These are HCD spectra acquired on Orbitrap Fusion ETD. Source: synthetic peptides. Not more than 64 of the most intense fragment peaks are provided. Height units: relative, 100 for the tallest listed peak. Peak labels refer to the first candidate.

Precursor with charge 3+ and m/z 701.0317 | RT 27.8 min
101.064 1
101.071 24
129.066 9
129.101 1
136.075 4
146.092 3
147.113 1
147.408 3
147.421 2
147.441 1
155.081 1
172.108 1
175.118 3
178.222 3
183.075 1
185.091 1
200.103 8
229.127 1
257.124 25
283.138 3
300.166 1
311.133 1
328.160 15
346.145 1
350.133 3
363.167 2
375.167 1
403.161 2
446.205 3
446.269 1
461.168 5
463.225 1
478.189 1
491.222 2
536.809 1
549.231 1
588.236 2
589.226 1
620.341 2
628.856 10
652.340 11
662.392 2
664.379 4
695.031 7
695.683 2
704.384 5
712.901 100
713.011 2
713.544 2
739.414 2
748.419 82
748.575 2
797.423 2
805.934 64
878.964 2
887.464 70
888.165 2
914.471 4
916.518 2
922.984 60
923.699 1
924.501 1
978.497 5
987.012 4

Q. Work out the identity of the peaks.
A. y14++ 712.901, y15++ 748.419, y17++ 887.464, y16++ 805.934, y18++ 922.984, b2 257.124, a1 101.071, b3 328.160, y12++ 628.856, internal QA 200.103, prec-H2O+++ 695.031, y19-NH3++ 978.497, y14-NH3++ 704.384, y19++ 987.012, imm(Y) 136.075, y18-NH3++ 914.471, y13++ 664.379, y1 175.118, internal AYD 350.133, y12-NH3++ 620.341, y16-NH3++ 797.423, b5-H2O 588.236, internal QAY 363.167, y15-H2O++ 739.414, b4 491.222, y9 916.518, a3 300.166, a2 229.127, y4 446.269, a4 463.225, b3-NH3 311.133, y10++ 536.809, internal QAYD 478.189, internal QA-CO 172.108, internal PS 185.091, b5-NH3 589.226

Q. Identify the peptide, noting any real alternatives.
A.
* QQAYDAPAPSRGSVQVALSR, probability 99%

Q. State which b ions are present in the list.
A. b2, b3 and b4.